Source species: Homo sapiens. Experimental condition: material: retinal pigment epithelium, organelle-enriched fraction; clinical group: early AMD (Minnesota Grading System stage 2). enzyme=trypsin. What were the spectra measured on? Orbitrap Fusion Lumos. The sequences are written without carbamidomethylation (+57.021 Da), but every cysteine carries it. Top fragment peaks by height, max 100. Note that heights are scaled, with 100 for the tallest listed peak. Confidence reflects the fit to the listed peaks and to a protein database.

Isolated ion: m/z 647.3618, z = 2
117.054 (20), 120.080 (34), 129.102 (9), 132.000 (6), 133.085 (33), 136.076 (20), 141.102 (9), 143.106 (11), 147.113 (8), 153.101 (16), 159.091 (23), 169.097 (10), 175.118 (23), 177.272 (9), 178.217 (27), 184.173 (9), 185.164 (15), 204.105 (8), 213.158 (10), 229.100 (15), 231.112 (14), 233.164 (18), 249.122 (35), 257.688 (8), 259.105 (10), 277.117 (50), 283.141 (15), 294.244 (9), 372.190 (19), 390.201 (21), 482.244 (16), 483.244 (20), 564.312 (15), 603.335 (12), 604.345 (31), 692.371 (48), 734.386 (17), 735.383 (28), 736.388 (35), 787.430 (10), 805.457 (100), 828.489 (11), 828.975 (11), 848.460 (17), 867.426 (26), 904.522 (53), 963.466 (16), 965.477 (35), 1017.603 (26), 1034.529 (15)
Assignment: EFLVLQEIFR [99%]
Modifications: none
Elemental formula: C62H96N14O16
Monoisotopic mass: 1292.7129 Da
Precursor mass error: -3.0 ppm
Intensity explained: 43%
Bond coverage: 6 of 9
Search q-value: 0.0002
Source protein: Calcium uptake protein 3, mitochondrial (MICU3, Q86XE3)
Location: 256-265
Order not shown by the fragments: E1-F2, E7-F9
Annotated peaks: 175.118 y1, 564.312 y4, 692.371 y5, 805.457 y6, 904.522 y7, 1017.603 y8, 277.117 b2, 390.201 b3, 259.105 b2-H2O, 372.190 b3-H2O, 249.122 a2, 185.164 internal LV-CO, 213.158 internal LV, 120.080 imm(F)